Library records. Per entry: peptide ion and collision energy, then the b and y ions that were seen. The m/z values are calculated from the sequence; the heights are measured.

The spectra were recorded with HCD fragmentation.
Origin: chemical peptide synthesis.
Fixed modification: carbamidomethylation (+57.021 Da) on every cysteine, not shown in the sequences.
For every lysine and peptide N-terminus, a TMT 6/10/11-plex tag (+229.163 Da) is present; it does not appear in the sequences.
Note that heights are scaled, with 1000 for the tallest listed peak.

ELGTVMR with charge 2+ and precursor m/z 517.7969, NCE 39
productMz=175.119 | i=1000 | label=y1
productMz=306.159 | i=40 | label=y2
productMz=359.213 | i=390 | label=b1
productMz=472.297 | i=100 | label=b2
productMz=529.318 | i=180 | label=b3
productMz=563.297 | i=150 | label=y5
productMz=630.366 | i=770 | label=b4
productMz=676.381 | i=320 | label=y6
productMz=729.434 | i=510 | label=b5
productMz=860.475 | i=160 | label=b6

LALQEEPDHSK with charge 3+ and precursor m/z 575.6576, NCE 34
productMz=300.687 | i=640 | label=y3++
productMz=343.254 | i=120 | label=b1
productMz=358.200 | i=120 | label=y4++
productMz=376.276 | i=300 | label=y1
productMz=406.727 | i=1000 | label=y5++
productMz=414.291 | i=260 | label=b2
productMz=463.308 | i=780 | label=y2
productMz=471.248 | i=120 | label=y6++
productMz=527.375 | i=440 | label=b3
productMz=535.769 | i=30 | label=y7++
productMz=599.799 | i=20 | label=y8++
productMz=600.367 | i=340 | label=y3
productMz=631.833 | i=100 | label=b9++
productMz=655.434 | i=370 | label=b4
productMz=675.349 | i=40 | label=b10++
productMz=691.859 | i=50 | label=y10++
productMz=715.394 | i=160 | label=y4
productMz=784.477 | i=500 | label=b5
productMz=812.446 | i=410 | label=y5
productMz=913.519 | i=490 | label=b6
productMz=941.489 | i=20 | label=y6
productMz=1070.532 | i=20 | label=y7
productMz=1125.599 | i=130 | label=b8

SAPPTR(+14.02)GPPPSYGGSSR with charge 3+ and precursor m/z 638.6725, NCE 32
productMz=136.073 | i=210 | label=Y immonium
productMz=175.119 | i=530 | label=y1
productMz=317.202 | i=490 | label=b1
productMz=388.239 | i=1000 | label=b2
productMz=427.258 | i=720 | label=b6++
productMz=454.217 | i=330 | label=y9++
productMz=455.769 | i=440 | label=b7++
productMz=502.743 | i=610 | label=y10++
productMz=504.295 | i=160 | label=b8++
productMz=531.254 | i=150 | label=y11++
productMz=644.864 | i=380 | label=b11++
productMz=683.393 | i=360 | label=b5
productMz=726.396 | i=180 | label=b12++
productMz=754.907 | i=150 | label=b13++
productMz=763.889 | i=540 | label=y15++
productMz=783.417 | i=200 | label=b14++
productMz=799.408 | i=240 | label=y16++
productMz=810.374 | i=290 | label=y8
productMz=826.933 | i=200 | label=b15++
productMz=870.449 | i=230 | label=b16++
productMz=907.427 | i=640 | label=y9
productMz=1004.480 | i=540 | label=y10
productMz=1061.501 | i=500 | label=y11

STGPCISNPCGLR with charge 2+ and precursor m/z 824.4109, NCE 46
productMz=175.119 | i=1000 | label=y1
productMz=288.203 | i=90 | label=y2
productMz=317.202 | i=770 | label=b1
productMz=345.224 | i=180 | label=y3
productMz=418.250 | i=430 | label=b2
productMz=475.271 | i=730 | label=b3
productMz=505.255 | i=50 | label=y4
productMz=602.308 | i=460 | label=y5
productMz=716.351 | i=90 | label=y6
productMz=732.355 | i=660 | label=b5
productMz=803.383 | i=190 | label=y7
productMz=845.439 | i=110 | label=b6
productMz=916.467 | i=90 | label=y8
productMz=932.471 | i=120 | label=b7
productMz=1046.514 | i=120 | label=b8
productMz=1076.498 | i=60 | label=y9
productMz=1173.550 | i=80 | label=y10
productMz=1230.572 | i=80 | label=y11
productMz=1331.620 | i=40 | label=y12

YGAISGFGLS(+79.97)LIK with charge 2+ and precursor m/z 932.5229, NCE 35
productMz=376.276 | i=1000 | label=y1
productMz=393.234 | i=340 | label=b1
productMz=450.255 | i=230 | label=b2
productMz=489.360 | i=230 | label=y2
productMz=521.292 | i=600 | label=b3
productMz=602.444 | i=270 | label=y3
productMz=634.376 | i=490 | label=b4
productMz=721.408 | i=260 | label=b5
productMz=769.442 | i=20 | label=y4
productMz=778.430 | i=160 | label=b6
productMz=925.498 | i=230 | label=b7
productMz=982.520 | i=170 | label=b8
productMz=1095.604 | i=140 | label=b9
productMz=1230.670 | i=30 | label=y9
productMz=1488.770 | i=30 | label=b12

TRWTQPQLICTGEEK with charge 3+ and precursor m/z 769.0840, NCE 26
productMz=505.318 | i=200 | label=y2
productMz=564.312 | i=600 | label=b7++
productMz=620.854 | i=1000 | label=b8++
productMz=677.396 | i=800 | label=b9++
productMz=691.382 | i=600 | label=y4
productMz=702.374 | i=200 | label=y10++
productMz=757.411 | i=400 | label=b10++
productMz=792.430 | i=400 | label=y5
productMz=807.935 | i=200 | label=b11++
productMz=902.505 | i=200 | label=b5
productMz=952.461 | i=800 | label=y6
productMz=1065.545 | i=200 | label=y7

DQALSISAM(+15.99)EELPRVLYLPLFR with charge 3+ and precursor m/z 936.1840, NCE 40
productMz=175.119 | i=1000 | label=y1
productMz=322.187 | i=120 | label=y2
productMz=345.197 | i=800 | label=b1
productMz=473.256 | i=500 | label=b2
productMz=532.324 | i=340 | label=y4
productMz=544.293 | i=730 | label=b3
productMz=637.393 | i=220 | label=y10++
productMz=645.408 | i=130 | label=y5
productMz=657.377 | i=640 | label=b4
productMz=693.935 | i=360 | label=y11++
productMz=744.409 | i=780 | label=b5
productMz=758.456 | i=260 | label=y12++
productMz=808.472 | i=240 | label=y6
productMz=822.977 | i=110 | label=y13++
productMz=857.493 | i=290 | label=b6
productMz=921.556 | i=310 | label=y7
productMz=944.525 | i=330 | label=b7
productMz=1015.562 | i=160 | label=b8
productMz=1020.624 | i=320 | label=y8
productMz=1273.778 | i=60 | label=y10

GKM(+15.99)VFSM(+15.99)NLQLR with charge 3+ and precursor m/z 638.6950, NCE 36
productMz=175.119 | i=1000 | label=y1
productMz=287.192 | i=95 | label=b1
productMz=288.203 | i=95 | label=y2
productMz=322.728 | i=167 | label=b2++
productMz=396.246 | i=143 | label=b3++
productMz=416.262 | i=95 | label=y3
productMz=445.780 | i=214 | label=b4++
productMz=519.315 | i=214 | label=b5++
productMz=529.346 | i=143 | label=y4
productMz=562.831 | i=143 | label=b6++
productMz=636.348 | i=71 | label=b7++
productMz=643.389 | i=262 | label=y5
productMz=693.370 | i=167 | label=b8++
productMz=790.424 | i=95 | label=y6
productMz=813.941 | i=48 | label=b10++
productMz=870.483 | i=48 | label=b11++
productMz=877.456 | i=119 | label=y7
productMz=1024.524 | i=95 | label=y8
productMz=1123.593 | i=95 | label=y9

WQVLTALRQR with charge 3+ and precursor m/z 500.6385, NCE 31
productMz=175.119 | i=427 | label=y1
productMz=230.143 | i=31 | label=y3++
productMz=286.685 | i=31 | label=y4++
productMz=303.178 | i=146 | label=y2
productMz=372.727 | i=83 | label=y6++
productMz=416.250 | i=167 | label=b1
productMz=459.279 | i=52 | label=y3
productMz=478.804 | i=83 | label=y8++
productMz=542.833 | i=260 | label=y9++
productMz=544.308 | i=812 | label=b2
productMz=572.363 | i=52 | label=y4
productMz=599.369 | i=260 | label=b8++
productMz=643.377 | i=1000 | label=b3
productMz=663.398 | i=323 | label=b9++
productMz=744.448 | i=135 | label=y6
productMz=756.461 | i=208 | label=b4
productMz=857.532 | i=125 | label=y7
productMz=928.545 | i=73 | label=b6

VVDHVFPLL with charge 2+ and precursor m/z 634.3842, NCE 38
productMz=132.102 | i=10 | label=y1
productMz=245.186 | i=140 | label=y2
productMz=329.239 | i=60 | label=b1
productMz=340.700 | i=1000 | label=b4++
productMz=342.239 | i=340 | label=y3
productMz=390.234 | i=360 | label=b5++
productMz=428.307 | i=60 | label=b2
productMz=463.768 | i=140 | label=b6++
productMz=489.307 | i=90 | label=y4
productMz=512.295 | i=30 | label=b7++
productMz=543.334 | i=650 | label=b3
productMz=680.393 | i=730 | label=b4
productMz=779.461 | i=330 | label=b5
productMz=926.530 | i=150 | label=b6

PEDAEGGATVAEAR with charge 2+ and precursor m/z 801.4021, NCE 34
productMz=175.119 | i=360 | label=y1
productMz=246.156 | i=860 | label=y2
productMz=375.199 | i=40 | label=y3
productMz=446.236 | i=60 | label=y4
productMz=456.266 | i=270 | label=b2
productMz=545.304 | i=30 | label=y5
productMz=571.292 | i=1000 | label=b3
productMz=642.330 | i=100 | label=b4
productMz=646.352 | i=40 | label=y6
productMz=717.389 | i=30 | label=y7
productMz=771.372 | i=260 | label=b5
productMz=774.410 | i=60 | label=y8
productMz=828.394 | i=60 | label=b6
productMz=831.432 | i=290 | label=y9
productMz=885.415 | i=90 | label=b7
productMz=956.452 | i=110 | label=b8
productMz=960.474 | i=80 | label=y10
productMz=1031.512 | i=570 | label=y11
productMz=1057.500 | i=120 | label=b9
productMz=1146.539 | i=120 | label=y12
productMz=1156.568 | i=80 | label=b10
productMz=1227.605 | i=70 | label=b11
productMz=1275.581 | i=30 | label=y13
productMz=1356.648 | i=140 | label=b12
productMz=1427.685 | i=60 | label=b13